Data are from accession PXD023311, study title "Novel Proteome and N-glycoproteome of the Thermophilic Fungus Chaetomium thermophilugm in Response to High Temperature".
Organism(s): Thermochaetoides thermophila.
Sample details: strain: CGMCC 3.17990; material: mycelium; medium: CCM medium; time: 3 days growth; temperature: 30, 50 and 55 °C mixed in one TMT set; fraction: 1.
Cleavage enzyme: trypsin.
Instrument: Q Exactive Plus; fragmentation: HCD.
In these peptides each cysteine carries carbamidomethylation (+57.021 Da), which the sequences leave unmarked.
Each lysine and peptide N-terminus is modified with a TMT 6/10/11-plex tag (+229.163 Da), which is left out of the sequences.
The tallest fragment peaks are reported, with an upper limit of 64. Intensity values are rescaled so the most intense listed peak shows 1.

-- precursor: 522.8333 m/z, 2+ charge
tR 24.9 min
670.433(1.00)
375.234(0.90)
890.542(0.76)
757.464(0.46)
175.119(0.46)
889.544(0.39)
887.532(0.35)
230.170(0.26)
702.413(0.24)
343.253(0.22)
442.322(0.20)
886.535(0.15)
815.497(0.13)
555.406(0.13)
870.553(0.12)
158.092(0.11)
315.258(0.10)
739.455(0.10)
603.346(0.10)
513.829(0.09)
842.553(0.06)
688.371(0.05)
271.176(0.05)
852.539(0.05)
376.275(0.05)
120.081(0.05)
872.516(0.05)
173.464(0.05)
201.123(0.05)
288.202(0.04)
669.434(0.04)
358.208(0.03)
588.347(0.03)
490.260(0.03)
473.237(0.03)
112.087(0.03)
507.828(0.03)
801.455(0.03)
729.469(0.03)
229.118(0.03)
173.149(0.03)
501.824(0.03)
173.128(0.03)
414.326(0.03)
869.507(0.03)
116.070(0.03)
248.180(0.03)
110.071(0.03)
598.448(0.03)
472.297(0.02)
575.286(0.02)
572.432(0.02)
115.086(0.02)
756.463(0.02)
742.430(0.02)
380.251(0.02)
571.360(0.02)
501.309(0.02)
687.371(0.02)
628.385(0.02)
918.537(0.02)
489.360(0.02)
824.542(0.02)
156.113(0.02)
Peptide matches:
1. LVLDSLR (0.99)
Chemical formula: C44[13C]4H86N11[15N]O13 | Theoretical neutral mass: 1043.6542 Da | Mass error: -2.0 ppm | Share of listed intensity explained: 65% | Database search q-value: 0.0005 | Observed mass: 1043.652 Da | Order not fixed by the main ion series: none
Interpreted peaks:
mz,ion
175.119,y1
288.202,y2
375.234,y3
490.260,y4
603.346,y5
702.413,y6
343.253,b1
442.322,b2
555.406,b3
670.433,b4
757.464,b5
870.553,b6
158.092,y1-NH3
271.176,y2-NH3
358.208,y3-NH3
473.237,y4-NH3
739.455,b5-H2O
852.539,b6-H2O
315.258,a1
414.326,a2
729.469,a5
842.553,a6
513.829,p-H2O(2+)
173.128,internal SL-CO
201.123,internal SL
229.118,internal LD
112.087,imm R-NH3
230.170,cleaved tag